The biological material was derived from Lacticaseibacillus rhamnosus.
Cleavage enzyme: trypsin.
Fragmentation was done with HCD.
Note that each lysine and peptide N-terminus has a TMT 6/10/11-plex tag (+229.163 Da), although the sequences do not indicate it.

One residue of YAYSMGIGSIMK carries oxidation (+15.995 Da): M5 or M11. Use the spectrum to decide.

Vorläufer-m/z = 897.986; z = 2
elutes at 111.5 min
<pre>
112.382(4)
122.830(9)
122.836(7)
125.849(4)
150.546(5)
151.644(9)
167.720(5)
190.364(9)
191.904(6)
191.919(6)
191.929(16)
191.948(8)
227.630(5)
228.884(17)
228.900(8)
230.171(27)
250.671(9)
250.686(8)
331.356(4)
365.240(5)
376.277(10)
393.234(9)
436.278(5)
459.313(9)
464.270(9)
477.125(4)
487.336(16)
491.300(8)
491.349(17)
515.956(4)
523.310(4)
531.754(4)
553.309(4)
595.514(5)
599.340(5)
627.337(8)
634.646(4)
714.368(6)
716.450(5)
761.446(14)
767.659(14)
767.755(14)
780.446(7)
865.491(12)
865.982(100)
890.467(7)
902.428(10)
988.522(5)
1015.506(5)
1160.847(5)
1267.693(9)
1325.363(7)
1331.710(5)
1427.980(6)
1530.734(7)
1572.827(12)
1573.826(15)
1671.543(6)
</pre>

Take y5 at 780.446, b6 at 902.428 and b7 at 1015.506: this evidence fits M11 and not M5. Site assignment: M11 (YAYSMGIGSIM[Oxidation]K).

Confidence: firm
Fragment matches: 376.277 -> y1 | 523.310 -> y2 | 780.446 -> y5 | 1331.710 -> y10 | 393.234 -> b1 | 464.270 -> b2 | 627.337 -> b3 | 714.368 -> b4 | 902.428 -> b6 | 1015.506 -> b7 | 459.313 -> y2-CH4SO | 716.450 -> y5-CH4SO | 1267.693 -> y10-CH4SO | 365.240 -> a1 | 436.278 -> a2 | 599.340 -> a3 | 865.982 -> precursor-CH4SO 2+ | 230.171 -> cleaved tag